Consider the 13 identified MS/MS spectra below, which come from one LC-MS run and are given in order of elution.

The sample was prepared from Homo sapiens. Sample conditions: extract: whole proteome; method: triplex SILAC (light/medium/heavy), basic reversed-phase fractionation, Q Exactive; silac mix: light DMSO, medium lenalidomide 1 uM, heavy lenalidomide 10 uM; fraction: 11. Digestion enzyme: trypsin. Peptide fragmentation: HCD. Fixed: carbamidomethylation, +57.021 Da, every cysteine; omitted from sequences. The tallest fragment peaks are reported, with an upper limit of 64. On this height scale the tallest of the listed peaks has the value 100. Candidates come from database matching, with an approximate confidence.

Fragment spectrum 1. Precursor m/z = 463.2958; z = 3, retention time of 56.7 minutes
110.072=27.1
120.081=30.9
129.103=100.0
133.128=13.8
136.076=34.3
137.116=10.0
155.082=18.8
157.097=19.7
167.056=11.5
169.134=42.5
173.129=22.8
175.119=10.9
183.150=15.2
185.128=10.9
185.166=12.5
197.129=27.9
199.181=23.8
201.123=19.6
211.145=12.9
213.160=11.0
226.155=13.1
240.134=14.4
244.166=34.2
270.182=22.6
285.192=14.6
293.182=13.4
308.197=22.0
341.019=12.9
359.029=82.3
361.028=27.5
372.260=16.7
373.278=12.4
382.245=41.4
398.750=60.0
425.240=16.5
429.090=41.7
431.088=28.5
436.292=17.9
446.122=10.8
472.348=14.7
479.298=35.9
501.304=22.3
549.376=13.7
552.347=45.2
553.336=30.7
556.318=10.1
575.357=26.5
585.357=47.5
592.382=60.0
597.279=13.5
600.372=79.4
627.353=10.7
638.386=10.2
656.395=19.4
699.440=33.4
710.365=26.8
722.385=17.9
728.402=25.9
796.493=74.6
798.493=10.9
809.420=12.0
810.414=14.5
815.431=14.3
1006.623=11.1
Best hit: [Carbamyl]-KLPPLPVVEKPK, 99%
PTMs: carbamylation on the N-terminus
Error: +4.1 ppm
From protein: Double-stranded RNA-binding protein Staufen homolog 2 (STAU2, Q9NUL3)
Explained peaks: [(244.17, "y2"), (372.26, "y3"), (501.30, "y4"), (600.37, "y5"), (699.44, "y6"), (796.49, "y7"), (398.75, "y7++"), (1006.62, "y9"), (552.35, "y10++"), (285.19, "b2"), (382.25, "b3"), (479.30, "b4"), (592.38, "b5"), (129.10, "y1-H2O"), (226.16, "y2-H2O"), (575.36, "b5-NH3"), (308.20, "int LPP"), (425.24, "int PVVE"), (553.34, "int PVVEK")]

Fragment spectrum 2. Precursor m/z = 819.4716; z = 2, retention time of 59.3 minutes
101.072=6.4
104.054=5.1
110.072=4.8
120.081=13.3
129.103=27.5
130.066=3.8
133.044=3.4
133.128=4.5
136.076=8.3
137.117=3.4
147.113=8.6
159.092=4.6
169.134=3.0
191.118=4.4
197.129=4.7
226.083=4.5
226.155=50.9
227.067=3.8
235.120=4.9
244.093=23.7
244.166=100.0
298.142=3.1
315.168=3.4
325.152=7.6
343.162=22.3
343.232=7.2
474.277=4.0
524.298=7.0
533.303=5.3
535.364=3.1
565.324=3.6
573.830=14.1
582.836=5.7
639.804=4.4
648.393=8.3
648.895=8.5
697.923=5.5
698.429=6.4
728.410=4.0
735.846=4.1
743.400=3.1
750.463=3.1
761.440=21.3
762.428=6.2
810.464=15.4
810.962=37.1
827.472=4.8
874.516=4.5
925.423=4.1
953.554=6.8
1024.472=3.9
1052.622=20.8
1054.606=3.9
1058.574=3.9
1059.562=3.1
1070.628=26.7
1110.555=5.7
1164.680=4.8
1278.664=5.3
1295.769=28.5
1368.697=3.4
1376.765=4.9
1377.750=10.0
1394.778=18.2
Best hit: QDVPKPVLTSVMVPK, 99%
PTMs: none
Error: +3.9 ppm
From protein: Death-inducer obliterator 1 (DIDO1, Q9BTC0)
Explained peaks: [(147.11, "y1"), (244.17, "y2"), (343.23, "y3"), (474.28, "y4"), (874.52, "y8"), (1070.63, "y10"), (1295.77, "y12"), (648.39, "y12++"), (697.92, "y13++"), (244.09, "b2"), (343.16, "b3"), (533.30, "b10++"), (1164.68, "b11"), (582.84, "b11++"), (1394.78, "b13"), (129.10, "y1-H2O"), (226.16, "y2-H2O"), (1052.62, "y10-H2O"), (226.08, "b2-H2O"), (227.07, "b2-NH3"), (325.15, "b3-H2O"), (524.30, "b10-H2O++"), (573.83, "b11-H2O++"), (1278.66, "b12-NH3"), (1376.77, "b13-H2O"), (1377.75, "b13-NH3"), (101.07, "a1"), (315.17, "a3"), (810.46, "parent-H2O++"), (810.96, "parent-NH3++"), (169.13, "int VP-CO"), (197.13, "int VP"), (535.36, "int PKPVL"), (104.05, "Imm-M"), (648.90, "y12++ iso1"), (698.43, "y13++ iso1")]

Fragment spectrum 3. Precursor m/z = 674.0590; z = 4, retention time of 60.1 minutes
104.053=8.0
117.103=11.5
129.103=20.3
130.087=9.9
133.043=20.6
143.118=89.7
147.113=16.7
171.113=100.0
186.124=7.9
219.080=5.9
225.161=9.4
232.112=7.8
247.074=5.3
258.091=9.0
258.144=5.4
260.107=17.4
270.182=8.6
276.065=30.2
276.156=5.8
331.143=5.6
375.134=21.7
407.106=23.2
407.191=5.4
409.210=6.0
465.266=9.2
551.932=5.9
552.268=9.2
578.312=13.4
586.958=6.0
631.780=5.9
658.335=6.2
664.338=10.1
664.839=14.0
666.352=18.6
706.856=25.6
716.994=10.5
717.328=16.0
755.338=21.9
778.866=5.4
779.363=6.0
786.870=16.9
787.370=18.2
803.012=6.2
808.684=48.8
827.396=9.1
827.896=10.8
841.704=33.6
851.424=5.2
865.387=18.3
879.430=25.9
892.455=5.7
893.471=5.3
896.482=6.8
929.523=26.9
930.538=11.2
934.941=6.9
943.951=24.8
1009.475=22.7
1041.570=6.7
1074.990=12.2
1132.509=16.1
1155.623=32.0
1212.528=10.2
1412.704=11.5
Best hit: VAVCDMMEGKCPCPEPLRGVMEK, 99%
PTMs: only the fixed ones
Error: +3.5 ppm
From protein: Ubiquitin-conjugating enzyme E2 Z (UBE2Z, Q9H832)
Explained peaks: [(147.11, "y1"), (276.16, "y2"), (407.19, "y3"), (929.52, "y8"), (465.27, "y8++"), (1155.62, "y10"), (578.31, "y10++"), (658.34, "y11++"), (1412.70, "y12"), (706.86, "y12++"), (786.87, "y13++"), (879.43, "y15++"), (943.95, "y16++"), (1009.48, "y17++"), (1074.99, "y18++"), (716.99, "y18+++"), (1132.51, "y19++"), (755.34, "y19+++"), (1212.53, "y20++"), (808.68, "y20+++"), (841.70, "y21+++"), (865.39, "y22+++"), (171.11, "b2"), (270.18, "b3"), (129.10, "y1-H2O"), (130.09, "y1-NH3"), (258.14, "y2-H2O"), (934.94, "y16-H2O++"), (143.12, "a2"), (186.12, "int GK"), (219.08, "int DM-CO"), (232.11, "int VC-CO"), (247.07, "int DM"), (258.09, "int CP"), (260.11, "int VC"), (276.07, "int CD"), (331.14, "int AVC"), (375.13, "int VCD"), (407.11, "int CDM"), (104.05, "Imm-M"), (133.04, "Imm-C(cam)"), (717.33, "y18+++ iso1"), (787.37, "y13++ iso1")]

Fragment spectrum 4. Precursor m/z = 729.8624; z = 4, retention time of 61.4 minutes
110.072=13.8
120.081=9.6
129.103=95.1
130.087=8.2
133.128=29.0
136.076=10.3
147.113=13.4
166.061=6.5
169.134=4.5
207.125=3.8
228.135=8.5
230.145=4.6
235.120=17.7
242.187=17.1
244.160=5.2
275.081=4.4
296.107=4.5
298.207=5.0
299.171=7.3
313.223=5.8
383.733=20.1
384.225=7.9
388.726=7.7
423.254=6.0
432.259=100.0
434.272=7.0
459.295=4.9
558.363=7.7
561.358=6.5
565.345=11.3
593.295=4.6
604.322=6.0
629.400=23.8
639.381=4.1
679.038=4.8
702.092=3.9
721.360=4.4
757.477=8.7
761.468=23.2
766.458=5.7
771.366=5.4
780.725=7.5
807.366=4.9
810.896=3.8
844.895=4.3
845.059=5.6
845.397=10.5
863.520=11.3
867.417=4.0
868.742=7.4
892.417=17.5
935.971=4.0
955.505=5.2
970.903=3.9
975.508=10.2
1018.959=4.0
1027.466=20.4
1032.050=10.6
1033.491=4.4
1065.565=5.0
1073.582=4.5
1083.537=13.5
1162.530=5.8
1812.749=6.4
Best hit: LKAALDCSTSHLDEFYSDPHAVAGALK, 99%
PTMs: only the fixed ones
Error: +2.8 ppm
From protein: Rho GTPase-activating protein 17 (ARHGAP17, Q68EM7)
Explained peaks: [(147.11, "y1"), (459.30, "y5"), (558.36, "y6"), (629.40, "y7"), (766.46, "y8"), (383.73, "y8++"), (863.52, "y9"), (432.26, "y9++"), (1065.57, "y11"), (807.37, "y22+++"), (845.06, "y23+++"), (868.74, "y24+++"), (892.42, "y25+++"), (242.19, "b2"), (313.22, "b3"), (771.37, "b14++"), (844.90, "b15++"), (1027.47, "b18++"), (129.10, "y1-H2O"), (130.09, "y1-NH3"), (1018.96, "b18-NH3++"), (207.13, "int PH-CO"), (228.14, "int VAG"), (235.12, "int PH"), (299.17, "int AVAG"), (110.07, "Imm-H"), (120.08, "Imm-F"), (136.08, "Imm-Y"), (845.40, "y23+++ iso1")]

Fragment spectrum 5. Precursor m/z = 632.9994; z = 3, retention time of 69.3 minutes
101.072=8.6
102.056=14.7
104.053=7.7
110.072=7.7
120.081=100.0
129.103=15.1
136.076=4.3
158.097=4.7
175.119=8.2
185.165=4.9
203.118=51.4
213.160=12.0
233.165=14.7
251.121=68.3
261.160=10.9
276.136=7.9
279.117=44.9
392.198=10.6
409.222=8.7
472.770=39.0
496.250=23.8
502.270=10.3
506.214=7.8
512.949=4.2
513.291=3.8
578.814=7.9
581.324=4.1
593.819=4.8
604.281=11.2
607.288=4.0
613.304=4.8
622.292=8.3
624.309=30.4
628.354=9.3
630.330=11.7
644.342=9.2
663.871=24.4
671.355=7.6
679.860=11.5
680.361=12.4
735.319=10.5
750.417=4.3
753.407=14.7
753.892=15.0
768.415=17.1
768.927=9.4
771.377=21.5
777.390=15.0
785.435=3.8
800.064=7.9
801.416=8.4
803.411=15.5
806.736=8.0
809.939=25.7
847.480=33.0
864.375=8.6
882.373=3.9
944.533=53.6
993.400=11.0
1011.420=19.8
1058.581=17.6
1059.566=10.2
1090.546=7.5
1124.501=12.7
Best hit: FMLFATQNPPGLYGGRK, 99%
PTMs: none
Error: +2.5 ppm
From protein: Midasin (MDN1, Q9NU22)
Explained peaks: [(750.42, "y7"), (847.48, "y8"), (944.53, "y9"), (472.77, "y9++"), (1058.58, "y10"), (593.82, "y11++"), (644.34, "y12++"), (679.86, "y13++"), (753.41, "y14++"), (809.94, "y15++"), (279.12, "b2"), (392.20, "b3"), (129.10, "y1-H2O"), (671.36, "y13-NH3++"), (801.42, "y15-NH3++"), (251.12, "a2"), (233.17, "int LF-CO"), (261.16, "int LF"), (101.07, "Imm-Q"), (104.05, "Imm-M"), (120.08, "Imm-F"), (136.08, "Imm-Y"), (680.36, "y13++ iso1")]

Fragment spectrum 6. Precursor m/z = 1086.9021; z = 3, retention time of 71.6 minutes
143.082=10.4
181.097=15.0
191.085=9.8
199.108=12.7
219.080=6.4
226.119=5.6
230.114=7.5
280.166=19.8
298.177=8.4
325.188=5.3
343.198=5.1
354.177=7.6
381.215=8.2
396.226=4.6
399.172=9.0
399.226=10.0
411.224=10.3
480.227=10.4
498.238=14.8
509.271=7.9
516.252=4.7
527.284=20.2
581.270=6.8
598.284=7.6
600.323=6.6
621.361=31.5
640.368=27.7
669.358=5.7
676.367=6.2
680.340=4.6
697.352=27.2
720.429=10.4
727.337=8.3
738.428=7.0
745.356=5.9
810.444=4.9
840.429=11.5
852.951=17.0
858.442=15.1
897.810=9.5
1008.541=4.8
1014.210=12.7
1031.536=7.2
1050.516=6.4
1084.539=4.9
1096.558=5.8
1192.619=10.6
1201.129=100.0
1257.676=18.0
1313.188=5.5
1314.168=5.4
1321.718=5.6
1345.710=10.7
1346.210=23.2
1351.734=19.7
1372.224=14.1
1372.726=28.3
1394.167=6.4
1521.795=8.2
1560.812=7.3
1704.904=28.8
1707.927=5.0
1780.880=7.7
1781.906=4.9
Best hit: SMPTVTQIPLEGSNVPQQPQYKDVPITYK, 90%
PTMs: none
Error: +6.2 ppm
From protein: DNA-directed RNA polymerase III subunit RPC2 (POLR3B, Q9NW08)
Explained peaks: [(411.22, "y3"), (621.36, "y5"), (720.43, "y6"), (1351.73, "y11"), (676.37, "y11++"), (1704.90, "y14"), (852.95, "y14++"), (1031.54, "y18++"), (1201.13, "y21++"), (1257.68, "y22++"), (1321.72, "y23++"), (1372.22, "y24++"), (1014.21, "y27+++"), (219.08, "b2"), (516.25, "b5"), (745.36, "b7"), (858.44, "b8"), (1192.62, "y21-NH3++"), (1313.19, "y23-NH3++"), (399.17, "b4-H2O"), (498.24, "b5-H2O"), (727.34, "b7-H2O"), (840.43, "b8-H2O"), (191.09, "a2"), (181.10, "int PT-H2O"), (199.11, "int PT"), (226.12, "int PQ"), (230.11, "int TQ"), (280.17, "int PTV-H2O"), (298.18, "int PTV"), (325.19, "int VPQ"), (343.20, "int TQI"), (354.18, "int PQQ"), (399.23, "int PTVT"), (527.28, "int PTVTQ"), (598.28, "int PLEGSN"), (640.37, "int PTVTQI"), (1372.73, "y24++ iso1")]

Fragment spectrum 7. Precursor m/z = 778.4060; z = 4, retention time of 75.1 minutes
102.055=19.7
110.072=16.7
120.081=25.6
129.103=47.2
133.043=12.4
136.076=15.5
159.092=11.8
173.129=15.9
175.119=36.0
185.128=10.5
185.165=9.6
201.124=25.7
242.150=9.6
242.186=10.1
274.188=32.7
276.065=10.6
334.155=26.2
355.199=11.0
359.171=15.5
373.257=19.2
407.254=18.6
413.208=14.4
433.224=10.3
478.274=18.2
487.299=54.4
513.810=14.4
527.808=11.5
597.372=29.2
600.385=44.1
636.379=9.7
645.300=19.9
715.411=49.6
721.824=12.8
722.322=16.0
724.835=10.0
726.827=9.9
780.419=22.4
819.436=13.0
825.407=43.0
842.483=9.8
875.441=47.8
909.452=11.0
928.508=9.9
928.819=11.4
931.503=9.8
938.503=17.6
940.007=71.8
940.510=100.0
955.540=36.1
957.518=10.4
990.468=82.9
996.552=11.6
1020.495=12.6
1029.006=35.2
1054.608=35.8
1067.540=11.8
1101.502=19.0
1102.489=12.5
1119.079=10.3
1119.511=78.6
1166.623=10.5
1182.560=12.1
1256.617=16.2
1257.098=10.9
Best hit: IKAGINPFNVPEKQLNDIEDCDLNVVR, 98%
PTMs: only the fixed ones
Error: +2.7 ppm
From protein: Proto-oncogene c-Rel (REL, Q04864)
Explained peaks: [(175.12, "y1"), (274.19, "y2"), (373.26, "y3"), (487.30, "y4"), (600.39, "y5"), (715.41, "y6"), (875.44, "y7"), (990.47, "y8"), (1119.51, "y9"), (1029.01, "y17++"), (242.19, "b2"), (597.37, "b6"), (955.54, "b9"), (478.27, "b9++"), (1054.61, "b10"), (527.81, "b10++"), (940.01, "b17++"), (996.55, "b18++"), (1101.50, "y9-H2O"), (1102.49, "y9-NH3"), (1020.50, "y17-NH3++"), (938.50, "b9-NH3"), (931.50, "b17-NH3++"), (242.15, "int QL"), (276.07, "int DC"), (355.20, "int PEK"), (359.17, "int NPF"), (102.06, "Imm-E"), (120.08, "Imm-F"), (133.04, "Imm-C(cam)"), (940.51, "b17++ iso1")]

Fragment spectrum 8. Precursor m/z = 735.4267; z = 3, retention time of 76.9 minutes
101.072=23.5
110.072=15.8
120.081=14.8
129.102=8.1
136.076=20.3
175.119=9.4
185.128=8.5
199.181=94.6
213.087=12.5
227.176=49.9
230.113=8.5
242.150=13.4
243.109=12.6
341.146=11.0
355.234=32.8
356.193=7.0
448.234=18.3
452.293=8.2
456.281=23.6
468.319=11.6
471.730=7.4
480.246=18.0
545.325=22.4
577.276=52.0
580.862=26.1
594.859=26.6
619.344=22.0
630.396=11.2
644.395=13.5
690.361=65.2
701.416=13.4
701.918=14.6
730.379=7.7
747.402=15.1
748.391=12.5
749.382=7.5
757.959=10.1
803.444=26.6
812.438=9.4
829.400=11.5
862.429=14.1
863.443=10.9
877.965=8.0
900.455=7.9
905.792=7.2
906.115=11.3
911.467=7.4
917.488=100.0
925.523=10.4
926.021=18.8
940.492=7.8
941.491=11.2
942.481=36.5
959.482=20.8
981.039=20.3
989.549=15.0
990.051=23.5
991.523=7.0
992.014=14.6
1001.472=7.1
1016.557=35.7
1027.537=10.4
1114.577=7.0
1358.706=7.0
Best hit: ILQLLKHENVVNLIEICR, 99%
PTMs: only the fixed ones
Error: +3.3 ppm
From protein: Cyclin-dependent kinase 9 (CDK9, P50750)
Explained peaks: [(175.12, "y1"), (448.23, "y3"), (577.28, "y4"), (690.36, "y5"), (803.44, "y6"), (917.49, "y7"), (1016.56, "y8"), (1358.71, "y11"), (748.39, "y12++"), (812.44, "y13++"), (925.52, "y15++"), (989.55, "y16++"), (227.18, "b2"), (355.23, "b3"), (468.32, "b4"), (545.33, "b9++"), (594.86, "b10++"), (644.40, "b11++"), (701.42, "b12++"), (757.96, "b13++"), (900.46, "y7-NH3"), (981.04, "y16-NH3++"), (199.18, "a2"), (242.15, "int LQ"), (101.07, "Imm-Q"), (110.07, "Imm-H"), (701.92, "b12++ iso1"), (926.02, "y15++ iso1"), (990.05, "y16++ iso1")]

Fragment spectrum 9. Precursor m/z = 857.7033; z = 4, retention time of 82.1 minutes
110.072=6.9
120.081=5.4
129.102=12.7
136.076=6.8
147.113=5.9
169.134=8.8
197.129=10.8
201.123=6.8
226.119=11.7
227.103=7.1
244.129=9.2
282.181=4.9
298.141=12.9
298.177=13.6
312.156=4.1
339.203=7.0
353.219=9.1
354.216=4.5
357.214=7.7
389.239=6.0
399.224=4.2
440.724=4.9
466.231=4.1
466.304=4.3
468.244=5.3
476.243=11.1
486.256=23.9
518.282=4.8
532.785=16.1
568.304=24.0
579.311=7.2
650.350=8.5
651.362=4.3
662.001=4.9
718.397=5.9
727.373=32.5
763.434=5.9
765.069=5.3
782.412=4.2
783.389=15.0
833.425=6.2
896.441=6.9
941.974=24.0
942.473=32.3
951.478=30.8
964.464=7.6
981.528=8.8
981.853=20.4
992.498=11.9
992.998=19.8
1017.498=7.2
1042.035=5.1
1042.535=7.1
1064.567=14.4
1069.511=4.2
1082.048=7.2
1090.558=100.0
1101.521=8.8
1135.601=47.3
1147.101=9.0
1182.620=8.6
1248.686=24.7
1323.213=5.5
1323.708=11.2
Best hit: DKLEPEAPALALPVTPQKEWLHMDTVELEK, 99%
PTMs: none
Error: +2.8 ppm
From protein: RNA polymerase II-associated protein 1 (RPAP1, Q9BWH6)
Explained peaks: [(147.11, "y1"), (389.24, "y3"), (518.28, "y4"), (718.40, "y6"), (833.43, "y7"), (964.46, "y8"), (1101.52, "y9"), (941.97, "y15++"), (992.50, "y16++"), (662.00, "y16+++"), (1042.04, "y17++"), (1090.56, "y18++"), (727.37, "y18+++"), (1147.10, "y19++"), (765.07, "y19+++"), (1182.62, "y20++"), (1323.21, "y23++"), (244.13, "b2"), (357.21, "b3"), (486.26, "b4"), (783.39, "b7"), (440.72, "b8++"), (951.48, "b9"), (476.24, "b9++"), (1064.57, "b10"), (532.79, "b10++"), (1135.60, "b11"), (568.30, "b11++"), (1248.69, "b12"), (129.10, "y1-H2O"), (1082.05, "y18-NH3++"), (226.12, "b2-H2O"), (227.10, "b2-NH3"), (339.20, "b3-H2O"), (468.24, "b4-H2O"), (169.13, "int PV-CO"), (197.13, "int PV"), (201.12, "int VT"), (282.18, "int PAL"), (298.14, "int PEA"), (298.18, "int PVT"), (353.22, "int APAL"), (354.22, "int PQK"), (466.23, "int PEAPA"), (466.30, "int PALAL"), (579.31, "int PEAPAL"), (110.07, "Imm-H"), (942.47, "y15++ iso1"), (993.00, "y16++ iso1"), (1042.54, "y17++ iso1"), (1323.71, "y23++ iso1")]

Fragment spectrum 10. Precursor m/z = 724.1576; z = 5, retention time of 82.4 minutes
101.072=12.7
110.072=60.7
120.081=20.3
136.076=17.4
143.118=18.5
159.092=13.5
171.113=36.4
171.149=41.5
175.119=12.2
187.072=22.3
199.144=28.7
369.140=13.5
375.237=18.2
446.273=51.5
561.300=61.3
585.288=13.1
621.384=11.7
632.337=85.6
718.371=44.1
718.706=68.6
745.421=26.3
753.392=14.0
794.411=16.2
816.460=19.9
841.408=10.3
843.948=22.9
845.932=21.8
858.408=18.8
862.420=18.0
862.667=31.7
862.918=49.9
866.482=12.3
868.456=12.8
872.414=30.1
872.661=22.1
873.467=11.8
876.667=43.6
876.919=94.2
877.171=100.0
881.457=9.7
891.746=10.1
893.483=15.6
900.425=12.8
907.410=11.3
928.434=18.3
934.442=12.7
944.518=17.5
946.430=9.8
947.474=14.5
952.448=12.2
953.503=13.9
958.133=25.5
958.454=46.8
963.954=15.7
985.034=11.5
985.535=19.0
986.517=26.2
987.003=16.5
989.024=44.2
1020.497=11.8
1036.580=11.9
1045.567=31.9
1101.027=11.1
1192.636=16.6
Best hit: LGSSSVRPGLYHYCFMAPYTHFTQALADASLR, 90%
PTMs: only the fixed ones
Error: +3.4 ppm
From protein: Huntingtin (HTT, P42858)
Explained peaks: [(175.12, "y1"), (375.24, "y3"), (446.27, "y4"), (561.30, "y5"), (632.34, "y6"), (745.42, "y7"), (816.46, "y8"), (944.52, "y9"), (1045.57, "y10"), (1192.64, "y11"), (845.93, "y15++"), (881.46, "y16++"), (1020.50, "y18++"), (171.11, "b2"), (862.92, "b15++"), (928.43, "b16++"), (963.95, "b17++"), (891.75, "b23+++"), (934.44, "b24+++"), (143.12, "a2"), (101.07, "Imm-Q"), (110.07, "Imm-H"), (120.08, "Imm-F"), (136.08, "Imm-Y")]

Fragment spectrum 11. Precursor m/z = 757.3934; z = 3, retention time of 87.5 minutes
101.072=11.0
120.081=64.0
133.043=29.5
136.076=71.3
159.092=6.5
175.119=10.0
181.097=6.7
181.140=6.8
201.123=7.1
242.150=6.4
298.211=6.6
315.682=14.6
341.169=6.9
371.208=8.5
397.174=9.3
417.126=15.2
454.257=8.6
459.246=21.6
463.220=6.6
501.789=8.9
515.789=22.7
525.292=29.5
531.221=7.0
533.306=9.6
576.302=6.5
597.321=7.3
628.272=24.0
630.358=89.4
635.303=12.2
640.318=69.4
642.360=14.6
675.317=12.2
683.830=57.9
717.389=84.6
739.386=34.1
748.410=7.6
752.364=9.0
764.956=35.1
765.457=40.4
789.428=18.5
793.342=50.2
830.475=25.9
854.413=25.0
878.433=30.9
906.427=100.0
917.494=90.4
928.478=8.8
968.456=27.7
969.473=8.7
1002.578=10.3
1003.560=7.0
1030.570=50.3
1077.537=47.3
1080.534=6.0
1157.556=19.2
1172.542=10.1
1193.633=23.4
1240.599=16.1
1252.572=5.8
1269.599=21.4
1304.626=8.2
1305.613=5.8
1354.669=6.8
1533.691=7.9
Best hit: ASLRDVFQLYCSLSPGTTVR, 99%
PTMs: only the fixed ones
Error: +2.6 ppm
From protein: GATOR1 complex protein NPRL2 (NPRL2, Q8WTW4)
Explained peaks: [(175.12, "y1"), (533.31, "y5"), (630.36, "y6"), (315.68, "y6++"), (717.39, "y7"), (830.48, "y8"), (1077.54, "y10"), (1240.60, "y11"), (642.36, "b6"), (789.43, "b7"), (917.49, "b8"), (459.25, "b8++"), (1030.57, "b9"), (515.79, "b9++"), (1193.63, "b10"), (597.32, "b10++"), (1002.58, "a9"), (201.12, "int SL"), (242.15, "int QL"), (101.07, "Imm-Q"), (120.08, "Imm-F"), (133.04, "Imm-C(cam)"), (136.08, "Imm-Y")]

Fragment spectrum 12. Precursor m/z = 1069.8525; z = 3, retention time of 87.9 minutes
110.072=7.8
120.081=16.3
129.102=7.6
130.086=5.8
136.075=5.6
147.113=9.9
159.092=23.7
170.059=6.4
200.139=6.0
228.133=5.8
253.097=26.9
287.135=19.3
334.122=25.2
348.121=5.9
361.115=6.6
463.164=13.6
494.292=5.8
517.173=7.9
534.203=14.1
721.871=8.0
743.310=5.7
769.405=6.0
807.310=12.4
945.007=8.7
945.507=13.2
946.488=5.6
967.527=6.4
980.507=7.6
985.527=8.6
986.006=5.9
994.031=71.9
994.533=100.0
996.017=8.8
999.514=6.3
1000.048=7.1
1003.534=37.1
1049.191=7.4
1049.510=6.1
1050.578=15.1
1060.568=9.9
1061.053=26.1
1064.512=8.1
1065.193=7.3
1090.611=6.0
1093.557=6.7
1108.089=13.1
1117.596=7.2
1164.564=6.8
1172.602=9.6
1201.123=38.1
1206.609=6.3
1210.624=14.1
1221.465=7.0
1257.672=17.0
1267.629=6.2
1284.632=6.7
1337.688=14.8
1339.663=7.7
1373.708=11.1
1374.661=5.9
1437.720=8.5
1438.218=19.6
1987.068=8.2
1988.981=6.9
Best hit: WM[Oxidation]EACLGEDLPPTTELEEGLRNGVYLAK, 90%
PTMs: oxidation on M2
Error: +2.9 ppm
From protein: Ras GTPase-activating-like protein IQGAP1 (IQGAP1, P46940)
Explained peaks: [(147.11, "y1"), (494.29, "y4"), (945.51, "y17++"), (1987.07, "y18"), (994.03, "y18++"), (1050.58, "y19++"), (1108.09, "y20++"), (1172.60, "y21++"), (1201.12, "y22++"), (1257.67, "y23++"), (1337.69, "y24++"), (1437.72, "y26++"), (334.12, "b2"), (463.16, "b3"), (534.20, "b4"), (807.31, "b6"), (129.10, "y1-H2O"), (130.09, "y1-NH3"), (200.14, "y2-H2O"), (985.53, "y18-NH3++"), (136.08, "Imm-Y"), (159.09, "Imm-W"), (994.53, "y18++ iso1"), (1438.22, "y26++ iso1")]

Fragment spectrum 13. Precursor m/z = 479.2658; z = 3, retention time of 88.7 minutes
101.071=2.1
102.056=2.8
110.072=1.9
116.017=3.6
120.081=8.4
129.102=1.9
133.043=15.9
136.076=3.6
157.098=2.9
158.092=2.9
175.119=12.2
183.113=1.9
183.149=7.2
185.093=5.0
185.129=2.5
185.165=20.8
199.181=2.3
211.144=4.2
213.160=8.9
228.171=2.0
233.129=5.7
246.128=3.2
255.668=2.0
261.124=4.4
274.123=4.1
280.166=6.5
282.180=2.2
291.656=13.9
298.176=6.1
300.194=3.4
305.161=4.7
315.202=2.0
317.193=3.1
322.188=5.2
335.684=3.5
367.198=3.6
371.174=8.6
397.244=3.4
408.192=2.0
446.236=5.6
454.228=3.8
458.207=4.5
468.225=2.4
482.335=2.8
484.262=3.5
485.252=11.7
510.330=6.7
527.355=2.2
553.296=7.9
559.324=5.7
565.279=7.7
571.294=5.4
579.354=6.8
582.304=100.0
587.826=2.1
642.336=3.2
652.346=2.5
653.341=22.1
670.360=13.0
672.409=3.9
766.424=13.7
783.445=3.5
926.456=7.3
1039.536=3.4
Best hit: LVSPLCLAPYFR, 99%
PTMs: only the fixed ones
Error: +4.3 ppm
From protein: Fanconi anemia group D2 protein (FANCD2, Q9BXW9)
Explained peaks: [(175.12, "y1"), (322.19, "y2"), (485.25, "y3"), (582.30, "y4"), (291.66, "y4++"), (653.34, "y5"), (766.42, "y6"), (926.46, "y7"), (1039.54, "y8"), (213.16, "b2"), (300.19, "b3"), (397.24, "b4"), (510.33, "b5"), (670.36, "b6"), (783.45, "b7"), (158.09, "y1-NH3"), (305.16, "y2-NH3"), (468.23, "y3-NH3"), (565.28, "y4-NH3"), (282.18, "b3-H2O"), (652.35, "b6-H2O"), (185.17, "a2"), (482.34, "a5"), (157.10, "int SP-CO"), (183.15, "int PL-CO"), (185.09, "int SP"), (185.13, "int LA"), (211.14, "int PL"), (233.13, "int PY-CO"), (246.13, "int LC-CO"), (261.12, "int PY"), (274.12, "int LC"), (280.17, "int SPL-H2O"), (298.18, "int SPL"), (371.17, "int PLC"), (408.19, "int PYF"), (458.21, "int SPLC"), (484.26, "int PLCL"), (120.08, "Imm-F"), (133.04, "Imm-C(cam)"), (136.08, "Imm-Y")]